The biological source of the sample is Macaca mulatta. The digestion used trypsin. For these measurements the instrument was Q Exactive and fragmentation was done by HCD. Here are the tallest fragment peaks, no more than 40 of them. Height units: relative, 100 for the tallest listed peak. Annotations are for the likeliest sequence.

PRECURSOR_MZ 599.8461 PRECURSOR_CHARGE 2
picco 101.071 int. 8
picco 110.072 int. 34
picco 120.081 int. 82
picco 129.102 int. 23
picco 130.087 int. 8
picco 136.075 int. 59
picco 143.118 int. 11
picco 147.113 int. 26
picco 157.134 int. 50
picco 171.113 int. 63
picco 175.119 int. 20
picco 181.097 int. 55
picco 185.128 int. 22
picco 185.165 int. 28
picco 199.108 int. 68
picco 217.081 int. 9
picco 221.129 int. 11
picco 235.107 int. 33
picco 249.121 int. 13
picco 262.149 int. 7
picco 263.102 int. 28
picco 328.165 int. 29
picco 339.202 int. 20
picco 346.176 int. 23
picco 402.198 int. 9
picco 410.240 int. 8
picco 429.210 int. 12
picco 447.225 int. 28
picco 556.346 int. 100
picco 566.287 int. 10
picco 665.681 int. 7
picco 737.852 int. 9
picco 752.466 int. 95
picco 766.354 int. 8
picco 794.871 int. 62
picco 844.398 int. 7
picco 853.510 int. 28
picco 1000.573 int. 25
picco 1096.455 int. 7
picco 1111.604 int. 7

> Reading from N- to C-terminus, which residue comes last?
K = lysine.

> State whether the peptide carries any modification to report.
Modifications to report: none.

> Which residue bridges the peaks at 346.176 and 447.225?
Gap of 101.049 observed, consistent with residue mass 101.048 for threonine (T).

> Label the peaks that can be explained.
147.113 (y1 +K) | 556.346 (y5) | 752.466 (y7 +PV) | 853.510 (y8 +T) | 199.108 (b2 +PT) | 346.176 (b3 +F) | 447.225 (b4 +T) | 129.102 (y1-H2O) | 130.087 (y1-NH3) | 181.097 (b2-H2O) | 328.165 (b3-H2O) | 429.210 (b4-H2O) | 171.113 (a2) | 221.129 (internal TF-CO) | 249.121 (internal TF) | 339.202 (internal PIQ) | 410.240 (internal PIQA) | 101.071 (immonium Q) | 120.081 (immonium F)

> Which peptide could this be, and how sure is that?
PTFTPVPIQAK
ID confidence: firm, 99%